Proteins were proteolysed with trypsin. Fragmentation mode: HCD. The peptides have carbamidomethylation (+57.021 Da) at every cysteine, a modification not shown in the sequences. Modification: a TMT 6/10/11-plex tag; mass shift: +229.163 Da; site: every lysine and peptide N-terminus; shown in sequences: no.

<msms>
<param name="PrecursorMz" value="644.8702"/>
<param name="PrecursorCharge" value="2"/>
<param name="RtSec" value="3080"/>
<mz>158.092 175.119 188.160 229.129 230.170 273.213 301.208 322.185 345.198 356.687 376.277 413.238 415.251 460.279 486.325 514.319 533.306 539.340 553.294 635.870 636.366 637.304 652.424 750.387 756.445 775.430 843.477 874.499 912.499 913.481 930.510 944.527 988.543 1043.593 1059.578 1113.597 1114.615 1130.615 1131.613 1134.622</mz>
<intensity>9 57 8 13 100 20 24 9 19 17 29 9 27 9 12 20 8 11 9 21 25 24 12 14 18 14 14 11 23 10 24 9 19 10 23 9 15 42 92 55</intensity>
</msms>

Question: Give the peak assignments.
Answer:
158.092 y1-NH3
175.119 y1
229.129 y2-NH3
230.170 tag ion
273.213 a1
301.208 b1
415.251 b2
486.325 a3
514.319 b3
533.306 y5
635.870 precursor-H2O(2+)
636.366 precursor-NH3(2+)
756.445 b5
775.430 y7
843.477 b6
874.499 y8
912.499 b7-H2O
913.481 b7-NH3
930.510 b7
988.543 y9
1043.593 b8

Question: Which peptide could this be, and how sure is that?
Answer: ANVELSSLAR, 0.90

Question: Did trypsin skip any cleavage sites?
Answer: None.